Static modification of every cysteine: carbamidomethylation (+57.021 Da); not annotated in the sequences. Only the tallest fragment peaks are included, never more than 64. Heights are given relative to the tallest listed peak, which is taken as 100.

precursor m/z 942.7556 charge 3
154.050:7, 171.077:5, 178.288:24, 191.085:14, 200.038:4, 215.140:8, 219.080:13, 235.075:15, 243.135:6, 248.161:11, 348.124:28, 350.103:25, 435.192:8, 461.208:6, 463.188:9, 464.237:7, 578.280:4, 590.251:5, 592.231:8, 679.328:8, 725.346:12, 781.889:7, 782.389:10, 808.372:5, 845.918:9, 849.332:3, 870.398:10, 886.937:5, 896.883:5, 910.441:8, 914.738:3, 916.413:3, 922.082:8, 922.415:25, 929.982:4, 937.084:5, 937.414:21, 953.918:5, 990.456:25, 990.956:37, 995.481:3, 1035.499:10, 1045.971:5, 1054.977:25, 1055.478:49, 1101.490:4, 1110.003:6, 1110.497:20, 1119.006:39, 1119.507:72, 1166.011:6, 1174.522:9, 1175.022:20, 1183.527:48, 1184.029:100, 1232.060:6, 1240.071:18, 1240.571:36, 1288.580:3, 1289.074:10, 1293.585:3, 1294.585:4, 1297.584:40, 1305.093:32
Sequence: unassigned
Observed mass: 2825.245 Da

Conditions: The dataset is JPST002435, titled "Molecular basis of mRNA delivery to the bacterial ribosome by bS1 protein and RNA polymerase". Sample: Escherichia coli. Experimental condition: fraction: peptide SEC fraction 8. Proteolysis was carried out with trypsin. Spectra from Orbitrap Fusion Lumos, fragmentation method HCD.